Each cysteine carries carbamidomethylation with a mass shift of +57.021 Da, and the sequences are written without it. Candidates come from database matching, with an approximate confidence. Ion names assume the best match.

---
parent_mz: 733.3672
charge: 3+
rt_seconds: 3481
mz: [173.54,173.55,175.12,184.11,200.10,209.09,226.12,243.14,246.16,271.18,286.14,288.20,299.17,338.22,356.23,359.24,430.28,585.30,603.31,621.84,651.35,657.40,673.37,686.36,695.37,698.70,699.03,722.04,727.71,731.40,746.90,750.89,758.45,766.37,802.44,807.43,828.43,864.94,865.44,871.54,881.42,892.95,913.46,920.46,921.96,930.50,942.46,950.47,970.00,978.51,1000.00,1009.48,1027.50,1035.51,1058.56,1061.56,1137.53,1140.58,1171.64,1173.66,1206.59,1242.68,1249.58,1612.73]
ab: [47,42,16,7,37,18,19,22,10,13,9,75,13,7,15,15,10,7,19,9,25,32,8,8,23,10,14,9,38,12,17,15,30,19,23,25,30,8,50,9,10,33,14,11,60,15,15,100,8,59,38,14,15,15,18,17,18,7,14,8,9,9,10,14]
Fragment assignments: y1 +R (175.12), y2 +I (288.20), y5 +TFD (651.35), y6 +D (766.37), y7 +V (865.44), y9 +PV (1061.56), y11++ +RQ (673.37), y12++ +F (746.90), y13++ +Y (828.43), y14++ +E (892.95), y15++ +D (950.47), y16++ +V (1000.00), y17++ +A (1035.51), b3 +GAA (200.10), b4 +V (299.17), b9 (1009.48), b10 +Q (1137.53), y2-NH3 (271.18), QP internal (226.12), AVD internal (286.14)
Leading candidate: GAAVDEYFRQPVVDTFDIR, 99%
Modified residues: none
Molecular formula: C99H148N26O31
Monoisotopic mass: 2197.0804 Da
Error: -0.3 ppm
Intensity explained: 42%
Bond coverage: 14 of 18
Source protein: Histone-arginine methyltransferase CARM1 (Carm1, Q9WVG6)
Species: Mus musculus
Measured neutral mass: 2197.080 Da

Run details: The biological material was derived from Mus musculus. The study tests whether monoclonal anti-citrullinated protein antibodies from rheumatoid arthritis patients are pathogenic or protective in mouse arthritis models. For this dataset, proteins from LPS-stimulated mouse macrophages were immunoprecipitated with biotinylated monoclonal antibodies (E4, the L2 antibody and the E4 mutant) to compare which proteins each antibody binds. The proteins were cleaved with trypsin. Fragmentation by HCD; spectra measured on Orbitrap Fusion Lumos.